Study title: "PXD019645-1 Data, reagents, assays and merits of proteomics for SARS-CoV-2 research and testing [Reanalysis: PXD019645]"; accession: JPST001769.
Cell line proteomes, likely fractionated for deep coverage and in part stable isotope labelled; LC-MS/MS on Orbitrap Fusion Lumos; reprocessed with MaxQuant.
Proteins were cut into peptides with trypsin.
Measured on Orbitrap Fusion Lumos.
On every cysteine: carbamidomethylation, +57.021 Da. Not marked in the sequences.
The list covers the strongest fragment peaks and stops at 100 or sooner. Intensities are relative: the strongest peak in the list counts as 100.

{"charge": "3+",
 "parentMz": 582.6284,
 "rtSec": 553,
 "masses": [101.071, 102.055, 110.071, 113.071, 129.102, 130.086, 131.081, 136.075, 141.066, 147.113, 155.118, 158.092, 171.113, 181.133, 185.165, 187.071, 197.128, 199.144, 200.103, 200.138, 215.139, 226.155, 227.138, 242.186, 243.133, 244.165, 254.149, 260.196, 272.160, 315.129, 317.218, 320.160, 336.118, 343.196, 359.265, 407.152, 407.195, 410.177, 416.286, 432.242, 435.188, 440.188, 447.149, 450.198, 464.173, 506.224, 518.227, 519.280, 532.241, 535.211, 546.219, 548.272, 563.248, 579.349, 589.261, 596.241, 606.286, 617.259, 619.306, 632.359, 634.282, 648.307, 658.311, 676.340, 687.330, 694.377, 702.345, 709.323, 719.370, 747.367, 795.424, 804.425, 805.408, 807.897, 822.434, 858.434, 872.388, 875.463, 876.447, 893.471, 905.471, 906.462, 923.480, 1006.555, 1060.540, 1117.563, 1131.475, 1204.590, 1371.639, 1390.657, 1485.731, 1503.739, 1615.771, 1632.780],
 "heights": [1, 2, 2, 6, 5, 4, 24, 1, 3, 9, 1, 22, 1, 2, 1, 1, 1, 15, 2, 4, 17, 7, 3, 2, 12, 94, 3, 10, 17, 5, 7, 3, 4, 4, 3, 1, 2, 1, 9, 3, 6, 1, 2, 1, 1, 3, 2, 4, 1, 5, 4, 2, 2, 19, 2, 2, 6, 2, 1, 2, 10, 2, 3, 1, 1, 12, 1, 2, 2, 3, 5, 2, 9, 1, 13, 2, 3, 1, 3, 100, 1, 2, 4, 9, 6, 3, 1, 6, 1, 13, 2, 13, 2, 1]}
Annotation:
m/z 147.113: y1 +K
m/z 260.196: y2 +L
m/z 317.218: y3 +G
m/z 432.242: y4 +D
m/z 519.280: y5 +S
m/z 632.359: y6 +L
m/z 795.424: y7 +Y
m/z 923.480: y8 +Q
m/z 1060.540: y9 +H
m/z 1117.563: y10 +G
m/z 1204.590: y11 +S
m/z 1390.657: y13 +GE
m/z 1503.739: y14 +L
m/z 1632.780: y15 +E
m/z 243.133: b2 +LE
m/z 129.102: y1-H2O
m/z 130.086: y1-NH3
m/z 242.186: y2-H2O
m/z 905.471: y8-H2O
m/z 906.462: y8-NH3
m/z 658.311: y12-H2O++
m/z 1485.731: y14-H2O
m/z 1615.771: y15-NH3
m/z 807.897: y15-H2O++
m/z 215.139: a2
m/z 410.177: int. SGHQ
m/z 101.071: Q immonium
m/z 102.055: E immonium
m/z 110.071: H immonium
m/z 136.075: Y immonium
Proposed peptide: LELGESGHQYLSDGLK, firm
Calculated monoisotopic mass: 1744.8632 Da; Precursor mass error: +0.1 ppm; Share of listed intensity explained: 23%; Bonds covered: 14 of 15; Measured neutral mass: 1744.863 Da